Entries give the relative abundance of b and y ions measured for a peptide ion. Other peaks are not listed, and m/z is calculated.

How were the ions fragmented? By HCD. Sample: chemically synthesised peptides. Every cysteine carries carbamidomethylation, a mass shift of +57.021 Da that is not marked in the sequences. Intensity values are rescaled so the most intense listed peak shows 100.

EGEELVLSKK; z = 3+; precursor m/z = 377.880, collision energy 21
(147.113 m/z, 7) y1
(181.624 m/z, 7) y3++
(187.071 m/z, 5) b2
(238.166 m/z, 47) y4++
(275.208 m/z, 4) y2
(287.700 m/z, 61) y5++
(316.114 m/z, 4) b3
(344.242 m/z, 64) y6++
(362.240 m/z, 42) y3
(408.763 m/z, 36) y7++
(445.157 m/z, 4) b4
(473.284 m/z, 20) y8++
(475.324 m/z, 100) y4
(501.795 m/z, 34) y9++
(558.241 m/z, 10) b5
(574.392 m/z, 22) y5
(657.309 m/z, 2) b6
(687.476 m/z, 2) y6
(816.519 m/z, 1) y7

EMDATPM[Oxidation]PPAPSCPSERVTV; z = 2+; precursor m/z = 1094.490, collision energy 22
(548.202 m/z, 18) b5
(698.848 m/z, 16) y13++
(787.431 m/z, 11) y7
(792.290 m/z, 23) b7
(820.892 m/z, 100) y15++
(871.416 m/z, 21) y16++
(906.935 m/z, 9) y17++
(947.461 m/z, 3) y8
(964.448 m/z, 11) y18++
(985.426 m/z, 16) b18++
(1035.950 m/z, 20) b19++
(1057.433 m/z, 16) b10
(1131.546 m/z, 26) y10
(1299.636 m/z, 3) y12
(1396.689 m/z, 37) y13
(1401.548 m/z, 2) b13
(1640.777 m/z, 11) y15

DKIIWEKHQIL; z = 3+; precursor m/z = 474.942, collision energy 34
(132.102 m/z, 89) y1
(244.129 m/z, 99) b2
(245.186 m/z, 28) y2
(319.703 m/z, 3) y5++
(328.692 m/z, 4) b5++
(357.213 m/z, 100) b3
(373.245 m/z, 2) y3
(384.224 m/z, 17) y6++
(470.297 m/z, 41) b4
(477.264 m/z, 21) y7++
(510.303 m/z, 18) y4
(525.790 m/z, 34) b8++
(533.806 m/z, 20) y8++
(589.819 m/z, 53) b9++
(638.398 m/z, 16) y5
(646.362 m/z, 7) b10++
(656.377 m/z, 9) b5
(767.441 m/z, 17) y6
(785.419 m/z, 6) b6
(913.514 m/z, 6) b7
(953.520 m/z, 22) y7
(1050.573 m/z, 3) b8
(1066.604 m/z, 3) y8

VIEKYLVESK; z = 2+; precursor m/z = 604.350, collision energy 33
(147.113 m/z, 63) y1
(213.160 m/z, 62) b2
(234.145 m/z, 89) y2
(342.202 m/z, 9) b3
(363.187 m/z, 25) y3
(433.753 m/z, 12) y7++
(462.256 m/z, 31) y4
(498.274 m/z, 24) y8++
(554.816 m/z, 50) y9++
(575.340 m/z, 24) y5
(633.361 m/z, 32) b5
(738.403 m/z, 59) y6
(746.445 m/z, 11) b6
(866.498 m/z, 37) y7
(995.541 m/z, 100) y8
(1108.625 m/z, 8) y9

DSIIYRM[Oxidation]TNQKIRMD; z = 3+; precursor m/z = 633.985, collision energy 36
(134.045 m/z, 4) y1
(203.066 m/z, 54) b2
(265.085 m/z, 6) y2
(316.150 m/z, 34) b3
(331.686 m/z, 3) y5++
(421.186 m/z, 26) y3
(429.234 m/z, 7) b4
(452.737 m/z, 5) y7++
(503.261 m/z, 2) y8++
(534.270 m/z, 65) y4
(576.779 m/z, 2) y9++
(654.829 m/z, 15) y10++
(662.365 m/z, 49) y5
(736.361 m/z, 75) y11++
(748.399 m/z, 6) b6
(790.424 m/z, 23) y6
(792.903 m/z, 100) y12++
(818.435 m/z, 19) b13++
(849.445 m/z, 18) y13++
(904.467 m/z, 18) y7
(1005.515 m/z, 7) y8
(1110.525 m/z, 3) b9

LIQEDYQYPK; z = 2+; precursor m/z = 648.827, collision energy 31
(147.113 m/z, 18) y1
(227.175 m/z, 39) b2
(244.166 m/z, 90) y2
(355.234 m/z, 10) b3
(407.229 m/z, 54) y3
(535.287 m/z, 22) y4
(535.743 m/z, 9) y8++
(592.285 m/z, 3) y9++
(698.351 m/z, 28) y5
(813.378 m/z, 49) y6
(942.420 m/z, 77) y7
(1070.479 m/z, 100) y8
(1183.563 m/z, 4) y9